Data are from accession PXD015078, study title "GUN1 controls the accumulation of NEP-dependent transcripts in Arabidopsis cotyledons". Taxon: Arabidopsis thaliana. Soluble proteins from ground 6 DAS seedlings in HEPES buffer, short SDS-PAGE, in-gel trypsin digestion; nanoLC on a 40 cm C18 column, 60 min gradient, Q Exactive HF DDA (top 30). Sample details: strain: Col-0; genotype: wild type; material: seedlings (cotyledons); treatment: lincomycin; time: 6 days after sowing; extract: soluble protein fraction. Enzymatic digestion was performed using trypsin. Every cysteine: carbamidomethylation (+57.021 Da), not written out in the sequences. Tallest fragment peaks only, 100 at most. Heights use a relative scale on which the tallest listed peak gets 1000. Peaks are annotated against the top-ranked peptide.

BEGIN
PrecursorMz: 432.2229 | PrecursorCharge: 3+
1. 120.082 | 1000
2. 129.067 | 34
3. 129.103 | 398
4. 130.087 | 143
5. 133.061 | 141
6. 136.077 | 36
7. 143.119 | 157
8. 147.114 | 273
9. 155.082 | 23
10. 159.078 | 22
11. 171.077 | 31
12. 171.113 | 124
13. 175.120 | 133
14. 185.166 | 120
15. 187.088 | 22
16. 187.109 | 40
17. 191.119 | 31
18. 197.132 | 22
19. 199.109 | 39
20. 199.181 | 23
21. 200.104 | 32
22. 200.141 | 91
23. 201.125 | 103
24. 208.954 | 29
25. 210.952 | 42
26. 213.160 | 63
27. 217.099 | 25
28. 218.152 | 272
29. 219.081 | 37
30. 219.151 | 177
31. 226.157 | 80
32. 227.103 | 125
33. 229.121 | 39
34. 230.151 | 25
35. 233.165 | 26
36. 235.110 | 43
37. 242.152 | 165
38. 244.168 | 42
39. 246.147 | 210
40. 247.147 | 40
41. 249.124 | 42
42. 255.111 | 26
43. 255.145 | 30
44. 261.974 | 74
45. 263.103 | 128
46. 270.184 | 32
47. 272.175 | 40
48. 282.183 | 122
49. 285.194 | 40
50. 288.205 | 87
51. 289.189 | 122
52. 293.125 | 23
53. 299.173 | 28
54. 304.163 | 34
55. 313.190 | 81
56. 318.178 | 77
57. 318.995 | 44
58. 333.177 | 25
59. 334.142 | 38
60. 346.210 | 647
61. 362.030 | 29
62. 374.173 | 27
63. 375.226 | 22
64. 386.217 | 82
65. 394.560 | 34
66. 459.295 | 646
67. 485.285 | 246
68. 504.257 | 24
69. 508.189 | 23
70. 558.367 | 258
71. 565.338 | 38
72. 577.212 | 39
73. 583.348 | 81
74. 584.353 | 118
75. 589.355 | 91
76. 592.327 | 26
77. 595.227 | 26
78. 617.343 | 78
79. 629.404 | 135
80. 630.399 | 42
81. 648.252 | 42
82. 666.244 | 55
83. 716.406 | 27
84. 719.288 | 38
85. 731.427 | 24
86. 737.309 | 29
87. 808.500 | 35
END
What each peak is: 147.11 [y_1 +K], 218.15 [y_2 +A], 289.19 [y_3 +A], 346.21 [y_4 +G], 459.30 [y_5 +L], 230.15 [y_5++], 558.37 [y_6 +V], 629.40 [y_7 +A], 263.10 [b_2 +FD], 508.19 [b_5 +MGG], 595.23 [b_6 +S], 737.31 [b_8 +AA], 129.10 [y_1-H2O], 130.09 [y_1-NH3], 200.14 [y_2-H2O], 201.13 [y_2-NH3], 577.21 [b_6-H2O], 648.25 [b_7-H2O], 719.29 [b_8-H2O], 235.11 [a_2], 129.07 [internal GA], 143.12 [internal AV-CO], 159.08 [internal SA], 171.11 [internal AV], 185.17 [internal VL-CO], 200.10 [internal GAA], 213.16 [internal VL], 242.15 [internal AAV], 270.18 [internal VLG], 313.19 [internal LGAA], 120.08 [imm F]
First choice: FDMGGSAAVLGAAK
ID confidence: 99%
Not ruled out: none
Modified residues: none | Precursor mass error: +6.3 ppm | Bonds covered: 10 of 13 | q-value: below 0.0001